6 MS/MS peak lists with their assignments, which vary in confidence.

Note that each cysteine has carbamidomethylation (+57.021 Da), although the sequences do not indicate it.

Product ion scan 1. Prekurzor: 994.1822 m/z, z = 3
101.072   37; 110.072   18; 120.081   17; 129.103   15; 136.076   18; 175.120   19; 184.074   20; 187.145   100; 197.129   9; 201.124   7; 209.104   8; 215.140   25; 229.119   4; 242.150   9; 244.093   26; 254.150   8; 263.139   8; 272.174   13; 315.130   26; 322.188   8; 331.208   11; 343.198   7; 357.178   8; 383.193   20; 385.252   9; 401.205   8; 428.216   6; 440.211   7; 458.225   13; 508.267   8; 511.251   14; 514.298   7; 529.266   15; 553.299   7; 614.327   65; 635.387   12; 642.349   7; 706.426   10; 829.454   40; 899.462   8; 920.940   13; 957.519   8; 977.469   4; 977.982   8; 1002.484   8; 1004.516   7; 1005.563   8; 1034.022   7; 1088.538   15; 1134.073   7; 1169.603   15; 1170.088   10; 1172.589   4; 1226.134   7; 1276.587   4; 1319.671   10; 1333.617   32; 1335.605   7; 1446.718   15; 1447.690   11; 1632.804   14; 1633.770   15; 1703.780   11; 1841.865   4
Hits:
1) TLQDAIATVLLHAWLGGMGSDSKPGEVGR selected as M+1 (almost certain)
Modified residues: none | Chemical formula: C130H211N37O41S | Matched intensity: 71% | Backbone bonds with an ion: 18 of 28 | Organism: Neurospora crassa | Observed mass: 2979.525 Da (M+1 peak)
Fragment assignments:
101.072   37 imm Q; 110.072   18 imm H; 120.081   17 none; 129.103   15 none; 136.076   18 none; 175.120   19 y(1); 184.074   20 none; 187.145   100 a(2); 197.129   9 b(2)-H2O; 201.124   7 int(TV); 209.104   8 int(HA); 215.140   25 b(2); 229.119   4 int(EV); 242.150   9 int(LQ); 244.093   26 int(QD); 254.150   8 none; 263.139   8 none; 272.174   13 none; 315.130   26 int(QDA); 322.188   8 int(LHA); 331.208   11 y(3); 343.198   7 b(3); 357.178   8 int(LQD); 383.193   20 int(PGEV); 385.252   9 none; 401.205   8 none; 428.216   6 int(LQDA); 440.211   7 b(4)-H2O; 458.225   13 b(4); 508.267   8 int(LHAW); 511.251   14 b(5)-H2O; 514.298   7 none; 529.266   15 b(5); 553.299   7 none; 614.327   65 y(6); 635.387   12 none; 642.349   7 b(6); 706.426   10 none; 829.454   40 y(8); 899.462   8 none; 920.940   13 y(18)++; 957.519   8 none; 977.469   4 y(19)++; 977.982   8 none; 1002.484   8 none; 1004.516   7 none; 1005.563   8 none; 1034.022   7 y(20)++; 1088.538   15 y(11); 1134.073   7 y(22)++; 1169.603   15 y(23)++; 1170.088   10 none; 1172.589   4 none; 1226.134   7 y(24)++; 1276.587   4 y(13); 1319.671   10 none; 1333.617   32 y(14); 1335.605   7 none; 1446.718   15 y(15); 1447.690   11 none; 1632.804   14 y(16); 1633.770   15 none; 1703.780   11 none; 1841.865   4 none

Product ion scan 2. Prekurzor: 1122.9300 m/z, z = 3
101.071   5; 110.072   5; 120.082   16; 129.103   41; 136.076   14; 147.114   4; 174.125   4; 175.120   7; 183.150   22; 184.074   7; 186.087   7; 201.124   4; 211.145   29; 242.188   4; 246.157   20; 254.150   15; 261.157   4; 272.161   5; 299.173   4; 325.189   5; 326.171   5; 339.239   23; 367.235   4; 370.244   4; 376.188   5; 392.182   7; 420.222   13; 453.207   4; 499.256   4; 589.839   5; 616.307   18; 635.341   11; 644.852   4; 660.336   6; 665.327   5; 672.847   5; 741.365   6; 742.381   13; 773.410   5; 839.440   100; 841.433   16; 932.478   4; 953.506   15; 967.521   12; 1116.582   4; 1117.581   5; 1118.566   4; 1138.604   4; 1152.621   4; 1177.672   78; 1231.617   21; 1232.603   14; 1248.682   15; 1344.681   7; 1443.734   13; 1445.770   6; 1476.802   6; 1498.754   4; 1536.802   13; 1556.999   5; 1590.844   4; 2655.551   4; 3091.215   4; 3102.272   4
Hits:
1) LRNDNQVLYDLVGQFLDLAPLKPPQAAEAR selected as M+2 (about even)
2) LRNDNQVLYDLVGQ[Deamidated]FLDLAPLKPPQAAEAR selected as M+1 (about even)
A deamidated peptide is hard to tell from a heavier isotope of the unmodified one.
Organism: Neurospora crassa | Observed mass: 3365.768 Da (M+2 peak)
Fragment assignments for the leading candidate:
101.071   5 imm Q; 110.072   5 none; 120.082   16 imm F; 129.103   41 none; 136.076   14 imm Y; 147.114   4 none; 174.125   4 none; 175.120   7 y(1); 183.150   22 int(PL-CO); 184.074   7 none; 186.087   7 int(GQ); 201.124   4 none; 211.145   29 int(PL); 242.188   4 int(LK); 246.157   20 y(2); 254.150   15 none; 261.157   4 int(FL); 272.161   5 none; 299.173   4 none; 325.189   5 none; 326.171   5 none; 339.239   23 int(PLK); 367.235   4 none; 370.244   4 none; 376.188   5 int(FLD); 392.182   7 int(LYD); 420.222   13 y(8)++; 453.207   4 none; 499.256   4 b(4); 589.839   5 none; 616.307   18 b(10)++; 635.341   11 none; 644.852   4 none; 660.336   6 none; 665.327   5 none; 672.847   5 b(11)++; 741.365   6 b(6); 742.381   13 y(7); 773.410   5 none; 839.440   100 y(8); 841.433   16 none; 932.478   4 none; 953.506   15 b(8); 967.521   12 y(9); 1116.582   4 b(9); 1117.581   5 b(9) isotope; 1118.566   4 none; 1138.604   4 none; 1152.621   4 none; 1177.672   78 y(11); 1231.617   21 b(10); 1232.603   14 none; 1248.682   15 y(12); 1344.681   7 b(11); 1443.734   13 b(12); 1445.770   6 none; 1476.802   6 y(14); 1498.754   4 none; 1536.802   13 none; 1556.999   5 none; 1590.844   4 none; 2655.551   4 none; 3091.215   4 none; 3102.272   4 none

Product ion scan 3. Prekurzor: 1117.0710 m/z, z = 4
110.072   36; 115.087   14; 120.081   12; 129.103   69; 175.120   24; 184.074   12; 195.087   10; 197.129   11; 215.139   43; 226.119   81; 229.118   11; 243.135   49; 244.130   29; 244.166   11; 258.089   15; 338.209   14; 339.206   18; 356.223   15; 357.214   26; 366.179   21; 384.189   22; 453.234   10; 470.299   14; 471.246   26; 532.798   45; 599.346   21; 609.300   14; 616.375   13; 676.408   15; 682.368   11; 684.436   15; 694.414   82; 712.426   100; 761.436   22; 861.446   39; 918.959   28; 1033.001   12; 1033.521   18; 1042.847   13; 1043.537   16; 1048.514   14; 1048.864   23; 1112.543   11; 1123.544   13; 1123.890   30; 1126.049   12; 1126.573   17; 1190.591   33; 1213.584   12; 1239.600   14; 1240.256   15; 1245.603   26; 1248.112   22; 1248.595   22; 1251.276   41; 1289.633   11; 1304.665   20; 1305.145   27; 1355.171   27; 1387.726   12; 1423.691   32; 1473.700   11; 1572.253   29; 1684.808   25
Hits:
1) ELLDKLPQGTPQPTVHTIDESVLDDTQELADRYEQTLVR selected as M+2 (highly likely)
2) ELLDKLPQGTPQ[Deamidated]PTVHTIDESVLDDTQELADRYEQTLVR selected as M+1 (less likely)
A deamidated peptide is hard to tell from a heavier isotope of the unmodified one.
Modified residues: none | Chemical formula: C193H312N52O69 | Matched intensity: 68% | Backbone bonds with an ion: 20 of 38 | Organism: Neurospora crassa | Observed mass: 4464.255 Da (M+2 peak)
Fragment assignments for the leading candidate:
110.072   36 imm H; 115.087   14 none; 120.081   12 none; 129.103   69 none; 175.120   24 y(1); 184.074   12 none; 195.087   10 none; 197.129   11 none; 215.139   43 a(2); 226.119   81 int(PQ); 229.118   11 int(LD); 243.135   49 b(2); 244.130   29 int(DK); 244.166   11 none; 258.089   15 none; 338.209   14 b(3)-H2O; 339.206   18 int(LPQ); 356.223   15 b(3); 357.214   26 int(LDK); 366.179   21 none; 384.189   22 int(PQGT); 453.234   10 b(4)-H2O; 470.299   14 int(LLDK); 471.246   26 b(4); 532.798   45 y(8)++; 599.346   21 b(5); 609.300   14 int(PQGTPQ); 616.375   13 y(5); 676.408   15 none; 682.368   11 y(11)++; 684.436   15 none; 694.414   82 b(6)-H2O; 712.426   100 b(6); 761.436   22 none; 861.446   39 y(14)++; 918.959   28 y(15)++; 1033.001   12 y(17)++; 1033.521   18 none; 1042.847   13 none; 1043.537   16 none; 1048.514   14 y(27)+++; 1048.864   23 none; 1112.543   11 none; 1123.544   13 y(29)+++; 1123.890   30 none; 1126.049   12 y(19)++; 1126.573   17 none; 1190.591   33 y(20)++; 1213.584   12 none; 1239.600   14 y(21)-NH3++; 1240.256   15 none; 1245.603   26 none; 1248.112   22 y(21)++; 1248.595   22 none; 1251.276   41 y(33)+++; 1289.633   11 none; 1304.665   20 y(22)++; 1305.145   27 none; 1355.171   27 y(23)++; 1387.726   12 none; 1423.691   32 y(24)++; 1473.700   11 none; 1572.253   29 y(27)++; 1684.808   25 y(29)++

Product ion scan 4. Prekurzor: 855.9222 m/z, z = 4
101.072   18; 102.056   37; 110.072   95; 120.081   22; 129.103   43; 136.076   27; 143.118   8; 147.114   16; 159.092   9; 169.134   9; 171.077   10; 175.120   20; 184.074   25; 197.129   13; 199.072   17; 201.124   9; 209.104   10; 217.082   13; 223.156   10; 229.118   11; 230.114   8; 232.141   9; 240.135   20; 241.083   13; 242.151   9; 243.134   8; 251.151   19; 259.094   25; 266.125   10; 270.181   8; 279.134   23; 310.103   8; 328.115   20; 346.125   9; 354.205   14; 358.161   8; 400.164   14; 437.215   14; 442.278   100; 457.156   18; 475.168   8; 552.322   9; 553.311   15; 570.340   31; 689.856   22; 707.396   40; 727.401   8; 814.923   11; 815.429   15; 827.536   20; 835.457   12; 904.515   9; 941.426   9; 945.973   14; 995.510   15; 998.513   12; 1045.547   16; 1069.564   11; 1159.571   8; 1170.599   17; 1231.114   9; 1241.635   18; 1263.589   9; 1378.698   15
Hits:
1) ESEEVEKQLEEVVFDHLHATAYQHQPLGR selected as M+2 (almost certain)
Modified residues: none | Chemical formula: C150H228N42O50 | Matched intensity: 73% | Backbone bonds with an ion: 17 of 28 | Organism: Neurospora crassa | Observed mass: 3419.660 Da (M+2 peak)
Fragment assignments:
101.072   18 imm Q; 102.056   37 a(1); 110.072   95 imm H; 120.081   22 imm F; 129.103   43 none; 136.076   27 imm Y; 143.118   8 none; 147.114   16 none; 159.092   9 none; 169.134   9 none; 171.077   10 none; 175.120   20 y(1); 184.074   25 none; 197.129   13 none; 199.072   17 b(2)-H2O; 201.124   9 int(EV-CO); 209.104   10 int(HA); 217.082   13 b(2); 223.156   10 int(HL-CO); 229.118   11 int(EV); 230.114   8 none; 232.141   9 y(2); 240.135   20 none; 241.083   13 int(EE-H2O); 242.151   9 int(QL); 243.134   8 int(LE); 251.151   19 int(HL); 259.094   25 int(EE); 266.125   10 int(QH); 270.181   8 none; 279.134   23 none; 310.103   8 none; 328.115   20 b(3)-H2O; 346.125   9 b(3); 354.205   14 y(6)++; 358.161   8 int(EEV); 400.164   14 int(FDH); 437.215   14 none; 442.278   100 y(4); 457.156   18 b(4)-H2O; 475.168   8 b(4); 552.322   9 none; 553.311   15 y(5)-NH3; 570.340   31 y(5); 689.856   22 y(12)++; 707.396   40 y(6); 727.401   8 none; 814.923   11 y(14)++; 815.429   15 y(14)++ isotope; 827.536   20 none; 835.457   12 y(7); 904.515   9 none; 941.426   9 b(8)-H2O; 945.973   14 y(16)++; 995.510   15 y(17)++; 998.513   12 y(8); 1045.547   16 none; 1069.564   11 y(9); 1159.571   8 none; 1170.599   17 y(10); 1231.114   9 none; 1241.635   18 y(11); 1263.589   9 none; 1378.698   15 y(12)

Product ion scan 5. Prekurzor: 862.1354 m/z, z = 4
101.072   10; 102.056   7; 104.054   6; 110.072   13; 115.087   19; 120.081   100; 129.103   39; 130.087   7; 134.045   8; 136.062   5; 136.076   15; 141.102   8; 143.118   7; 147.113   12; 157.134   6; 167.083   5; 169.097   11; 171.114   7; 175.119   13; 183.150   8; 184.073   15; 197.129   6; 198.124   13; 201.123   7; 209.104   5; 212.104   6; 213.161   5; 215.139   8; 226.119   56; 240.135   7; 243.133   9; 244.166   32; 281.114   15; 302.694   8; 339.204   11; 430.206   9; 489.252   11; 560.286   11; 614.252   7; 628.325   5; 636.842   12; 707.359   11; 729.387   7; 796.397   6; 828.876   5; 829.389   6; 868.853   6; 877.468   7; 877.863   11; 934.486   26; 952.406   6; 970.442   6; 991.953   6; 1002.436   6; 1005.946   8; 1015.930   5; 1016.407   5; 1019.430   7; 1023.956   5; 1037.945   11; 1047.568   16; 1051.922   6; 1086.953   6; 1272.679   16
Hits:
1) ARSDS[Phospho]DVADRNQGGSTGM[Oxidation]EAAPQLGGLFAGGMPK selected as M+1 (more likely than not)
2) ARSDSDVADRNQGGS[Phospho]TGM[Oxidation]EAAPQLGGLFAGGMPK selected as M+1 (less likely)
Too few site-determining ions to place the modification firmly.
Observed mass: 3444.512 Da (M+1 peak)
Fragment assignments for the leading candidate:
101.072   10 imm Q; 102.056   7 imm E; 104.054   6 imm M; 110.072   13 none; 115.087   19 none; 120.081   100 imm F; 129.103   39 y(1)-H2O; 130.087   7 y(1)-NH3; 134.045   8 none; 136.062   5 none; 136.076   15 none; 141.102   8 int(AP-CO); 143.118   7 int(VA-CO); 147.113   12 y(1); 157.134   6 none; 167.083   5 none; 169.097   11 int(AP); 171.114   7 int(VA); 175.119   13 none; 183.150   8 none; 184.073   15 none; 197.129   6 none; 198.124   13 int(PQ-CO); 201.123   7 none; 209.104   5 none; 212.104   6 none; 213.161   5 none; 215.139   8 none; 226.119   56 int(PQ); 240.135   7 int(AAP); 243.133   9 none; 244.166   32 y(2); 281.114   15 none; 302.694   8 none; 339.204   11 int(PQL); 430.206   9 b(4); 489.252   11 y(5); 560.286   11 y(6); 614.252   7 b(6)-H3PO4; 628.325   5 y(13)-NH3++; 636.842   12 y(13)++; 707.359   11 y(7); 729.387   7 none; 796.397   6 none; 828.876   5 b(17)-H3PO4++; 829.389   6 none; 868.853   6 b(17)-H2O++; 877.468   7 y(9); 877.863   11 b(17)++; 934.486   26 y(10); 952.406   6 none; 970.442   6 none; 991.953   6 none; 1002.436   6 b(20)-H3PO4++; 1005.946   8 none; 1015.930   5 none; 1016.407   5 none; 1019.430   7 none; 1023.956   5 none; 1037.945   11 b(21)-H3PO4++; 1047.568   16 y(11); 1051.922   6 none; 1086.953   6 b(21)++; 1272.679   16 y(13)

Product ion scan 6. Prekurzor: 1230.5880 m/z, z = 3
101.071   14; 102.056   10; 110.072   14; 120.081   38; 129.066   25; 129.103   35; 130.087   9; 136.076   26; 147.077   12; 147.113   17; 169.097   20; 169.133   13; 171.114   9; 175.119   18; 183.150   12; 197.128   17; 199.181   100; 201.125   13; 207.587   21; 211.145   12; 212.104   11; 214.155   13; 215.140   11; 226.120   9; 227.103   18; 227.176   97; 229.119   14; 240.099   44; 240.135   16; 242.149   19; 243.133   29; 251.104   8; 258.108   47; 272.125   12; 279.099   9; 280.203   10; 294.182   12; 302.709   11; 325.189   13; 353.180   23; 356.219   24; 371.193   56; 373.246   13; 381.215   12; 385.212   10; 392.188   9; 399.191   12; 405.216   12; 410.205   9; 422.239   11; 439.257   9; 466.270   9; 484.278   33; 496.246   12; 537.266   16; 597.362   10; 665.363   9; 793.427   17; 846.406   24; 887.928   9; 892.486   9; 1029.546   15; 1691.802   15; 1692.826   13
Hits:
1) ILEQLGVDYIDESEVLT[Phospho]PADDTYHVQKDQFK selected as M+1 (highly likely)
Modified residues: phosphorylation on T17 | Chemical formula: C161H247N38O59P | Matched intensity: 75% | Backbone bonds with an ion: 13 of 30 | Organism: Neurospora crassa | Observed mass: 3688.742 Da (M+1 peak)
Fragment assignments:
101.071   14 imm Q; 102.056   10 imm E; 110.072   14 imm H; 120.081   38 imm F; 129.066   25 none; 129.103   35 y(1)-H2O; 130.087   9 y(1)-NH3; 136.076   26 imm Y; 147.077   12 none; 147.113   17 y(1); 169.097   20 int(PA); 169.133   13 none; 171.114   9 int(LG); 175.119   18 none; 183.150   12 none; 197.128   17 none; 199.181   100 a(2); 201.125   13 int(ID-CO); 207.587   21 none; 211.145   12 none; 212.104   11 none; 214.155   13 int(QL-CO); 215.140   11 int(LE-CO); 226.120   9 none; 227.103   18 none; 227.176   97 b(2); 229.119   14 int(ID); 240.099   44 int(EQ-H2O); 240.135   16 none; 242.149   19 int(QL); 243.133   29 int(LE); 251.104   8 int(DY-CO); 258.108   47 int(EQ); 272.125   12 int(GVD); 279.099   9 int(DY); 280.203   10 none; 294.182   12 y(2); 302.709   11 none; 325.189   13 none; 353.180   23 int(LEQ-H2O); 356.219   24 b(3); 371.193   56 int(LEQ); 373.246   13 none; 381.215   12 none; 385.212   10 int(LGVD); 392.188   9 none; 399.191   12 none; 405.216   12 y(3)-NH3; 410.205   9 none; 422.239   11 y(3); 439.257   9 none; 466.270   9 b(4)-H2O; 484.278   33 b(4); 496.246   12 none; 537.266   16 y(4); 597.362   10 b(5); 665.363   9 y(5); 793.427   17 y(6); 846.406   24 y(14)++; 887.928   9 y(15)-H3PO4++; 892.486   9 y(7); 1029.546   15 y(8); 1691.802   15 y(14); 1692.826   13 none

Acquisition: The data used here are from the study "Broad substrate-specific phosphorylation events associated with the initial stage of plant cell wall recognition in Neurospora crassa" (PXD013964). Origin (species): Neurospora crassa. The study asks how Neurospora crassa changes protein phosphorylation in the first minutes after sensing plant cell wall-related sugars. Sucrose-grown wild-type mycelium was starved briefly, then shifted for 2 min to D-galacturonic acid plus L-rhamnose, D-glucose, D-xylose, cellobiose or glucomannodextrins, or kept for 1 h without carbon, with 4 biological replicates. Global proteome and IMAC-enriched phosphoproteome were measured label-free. The enzyme used for digestion was trypsin. The instrument in this experiment was Q Exactive.